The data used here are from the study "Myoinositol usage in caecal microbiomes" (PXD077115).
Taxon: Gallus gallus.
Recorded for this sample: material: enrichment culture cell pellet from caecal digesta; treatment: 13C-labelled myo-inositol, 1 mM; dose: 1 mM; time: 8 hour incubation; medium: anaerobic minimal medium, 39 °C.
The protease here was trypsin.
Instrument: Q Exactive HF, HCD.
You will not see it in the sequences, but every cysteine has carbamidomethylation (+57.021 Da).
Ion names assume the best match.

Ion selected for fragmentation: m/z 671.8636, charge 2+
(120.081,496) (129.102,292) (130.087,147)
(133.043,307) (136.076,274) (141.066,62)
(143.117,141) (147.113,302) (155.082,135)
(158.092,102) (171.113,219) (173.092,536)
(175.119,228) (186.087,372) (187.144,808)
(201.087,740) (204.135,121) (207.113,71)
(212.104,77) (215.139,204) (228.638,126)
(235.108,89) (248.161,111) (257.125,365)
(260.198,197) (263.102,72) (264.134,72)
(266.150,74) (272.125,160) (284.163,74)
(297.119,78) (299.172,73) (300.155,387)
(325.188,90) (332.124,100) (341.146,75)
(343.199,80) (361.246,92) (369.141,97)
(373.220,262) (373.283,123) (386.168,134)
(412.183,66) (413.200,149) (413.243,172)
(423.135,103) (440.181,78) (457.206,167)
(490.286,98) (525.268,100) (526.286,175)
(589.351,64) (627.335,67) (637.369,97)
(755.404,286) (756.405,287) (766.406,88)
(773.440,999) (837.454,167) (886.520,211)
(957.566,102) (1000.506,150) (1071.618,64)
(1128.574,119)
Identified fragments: y1-18 129.102 | y1-17 130.087 | y1 147.113 | a2 173.092 | b2 201.087 | y2 248.161 | internal ANA 257.125 | internal PSV-18 266.150 | b3 272.125 | internal PSV 284.163 | internal NAL 299.172 | y3 361.246 | b4-17 369.141 | b4 386.168 | b5-17 440.181 | b5 457.206 | y4 490.286 | internal PSVEI 526.286 | y5 589.351 | y12-18(2+) 627.335 | y7-17 756.405 | y7 773.440 | y8 886.520 | y9 957.566 | y10 1071.618
Candidate peptides:
  AEANALPSVEITK, very strong, 99%
Formula: C58H99N15O21; Backbone bonds with an ion: 10 of 12; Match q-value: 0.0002; Protein: 3'-phosphoadenosine 5'-phosphosulfate synthase 2 (PAPSS2, A0A8V0ZJE4); Location: 314-326; Taxon: Gallus gallus; Stretches of unproven order: A1-E2, P7-S8